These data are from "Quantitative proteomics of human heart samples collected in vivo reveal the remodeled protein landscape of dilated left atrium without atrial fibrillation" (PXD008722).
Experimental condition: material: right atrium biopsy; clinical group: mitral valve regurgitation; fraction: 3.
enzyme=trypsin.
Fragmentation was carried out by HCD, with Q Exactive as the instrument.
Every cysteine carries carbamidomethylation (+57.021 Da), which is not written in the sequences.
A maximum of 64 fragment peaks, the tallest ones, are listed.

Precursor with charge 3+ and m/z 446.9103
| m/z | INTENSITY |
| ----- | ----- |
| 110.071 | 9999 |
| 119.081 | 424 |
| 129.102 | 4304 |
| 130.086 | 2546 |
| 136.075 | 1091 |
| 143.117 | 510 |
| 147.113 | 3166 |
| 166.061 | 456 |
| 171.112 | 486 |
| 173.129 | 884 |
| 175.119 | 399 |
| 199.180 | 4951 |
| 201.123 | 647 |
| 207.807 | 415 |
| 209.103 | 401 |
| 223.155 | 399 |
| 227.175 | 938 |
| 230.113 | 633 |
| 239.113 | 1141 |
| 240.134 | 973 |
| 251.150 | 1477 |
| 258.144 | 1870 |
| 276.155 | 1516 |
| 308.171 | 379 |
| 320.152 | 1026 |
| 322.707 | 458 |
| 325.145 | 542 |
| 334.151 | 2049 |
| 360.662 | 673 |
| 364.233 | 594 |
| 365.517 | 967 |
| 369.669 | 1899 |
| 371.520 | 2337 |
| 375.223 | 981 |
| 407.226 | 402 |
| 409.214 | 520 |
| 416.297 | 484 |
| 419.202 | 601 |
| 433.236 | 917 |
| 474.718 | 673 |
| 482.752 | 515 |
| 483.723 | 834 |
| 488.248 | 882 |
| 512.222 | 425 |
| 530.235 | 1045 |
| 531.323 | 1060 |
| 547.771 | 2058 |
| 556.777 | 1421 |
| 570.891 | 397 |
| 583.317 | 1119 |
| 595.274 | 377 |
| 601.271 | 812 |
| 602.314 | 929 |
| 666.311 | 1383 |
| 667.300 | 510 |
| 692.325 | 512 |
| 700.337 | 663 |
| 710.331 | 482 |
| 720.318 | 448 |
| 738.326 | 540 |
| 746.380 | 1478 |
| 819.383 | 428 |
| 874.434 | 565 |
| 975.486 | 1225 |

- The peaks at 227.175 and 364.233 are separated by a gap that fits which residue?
  Difference 137.058, in line with histidine (H) (residue mass 137.059).

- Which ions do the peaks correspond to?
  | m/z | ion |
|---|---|
| 147.113 | y1 |
| 276.155 | y2 |
| 375.223 | y3 |
| 583.317 | y5 |
| 746.380 | y6 |
| 874.434 | y7 |
| 975.486 | y8 |
| 488.248 | y8²⁺ |
| 556.777 | y9²⁺ |
| 371.520 | y9³⁺ |
| 409.214 | y10³⁺ |
| 227.175 | b2 |
| 364.233 | b3 |
| 482.752 | b8²⁺ |
| 129.102 | y1-H2O |
| 130.086 | y1-NH3 |
| 258.144 | y2-H2O |
| 547.771 | y9-H2O²⁺ |
| 199.180 | a2 |
| 143.117 | int(AV-CO) |
| 171.112 | int(AV) |
| 209.103 | int(HA) |
| 223.155 | int(LH-CO) |
| 230.113 | int(TQ) |
| 239.113 | int(HT) |
| 251.150 | int(LH) |
| 308.171 | int(HAV) |
| 530.235 | int(HTQY) |
| 110.071 | imm(H) |
| 136.075 | imm(Y) |

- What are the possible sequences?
  #1 LLHTQYHAVEK - 99%